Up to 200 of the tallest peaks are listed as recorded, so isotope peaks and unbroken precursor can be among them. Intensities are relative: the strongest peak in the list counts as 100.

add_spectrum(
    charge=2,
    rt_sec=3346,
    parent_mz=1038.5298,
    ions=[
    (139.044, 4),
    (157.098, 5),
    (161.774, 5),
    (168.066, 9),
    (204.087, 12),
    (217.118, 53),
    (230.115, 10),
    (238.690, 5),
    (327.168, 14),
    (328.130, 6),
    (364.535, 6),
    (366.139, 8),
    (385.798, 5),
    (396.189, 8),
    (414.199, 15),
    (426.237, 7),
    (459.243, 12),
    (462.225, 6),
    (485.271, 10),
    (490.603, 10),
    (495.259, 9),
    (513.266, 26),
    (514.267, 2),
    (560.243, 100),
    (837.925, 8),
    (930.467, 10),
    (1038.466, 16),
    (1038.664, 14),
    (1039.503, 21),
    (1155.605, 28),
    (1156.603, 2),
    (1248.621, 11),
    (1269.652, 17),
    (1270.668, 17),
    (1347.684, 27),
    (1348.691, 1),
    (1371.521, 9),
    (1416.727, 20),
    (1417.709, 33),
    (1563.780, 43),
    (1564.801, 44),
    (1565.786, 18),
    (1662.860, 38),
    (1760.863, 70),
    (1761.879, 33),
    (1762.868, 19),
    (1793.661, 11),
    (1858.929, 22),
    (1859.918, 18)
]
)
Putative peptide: SPTQVFFNGANVRQVDVPT (good)
Theoretical neutral mass: 2075.0436 Da; Precursor mass error: +0.7 ppm; Bond coverage: 7 of 18; Protein match: ATP synthase F(1) complex subunit delta, mitochondrial (ATP5F1D, P30049); Residues: 44-62; Taxon: Homo sapiens
Fragment matches:
b(16)	1760.863
y(2)	217.118
y(14)	1563.780
y(15)	1662.860
b(16) isotope	1761.879
y(11)	1155.605
b(5)	513.266
y(13)	1416.727
b(16) 2nd isotope	1762.868
y(12)	1269.652
b(4)	414.199
PTQ internal	327.168
b(17)++	930.467
TQ internal	230.115
a(5)	485.271
b(5)-H2O	495.259
b(4)-H2O	396.189
PTQV internal	426.237
a(2)	157.098
b(5) isotope	514.267
y(11) isotope	1156.603

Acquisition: Sampled organism(s): Homo sapiens. Recorded for this sample: strain: C1R.B*07:02; material: B-lymphoblastoid cells; genotype: transfected with HLA-B*07:02; treatment: uninfected; extract: HLA class I peptides immunopurified with W6/32 antibody; fraction: pool 2. The peptides went into the measurement without being digested by a protease. Acquisition was done on Q Exactive.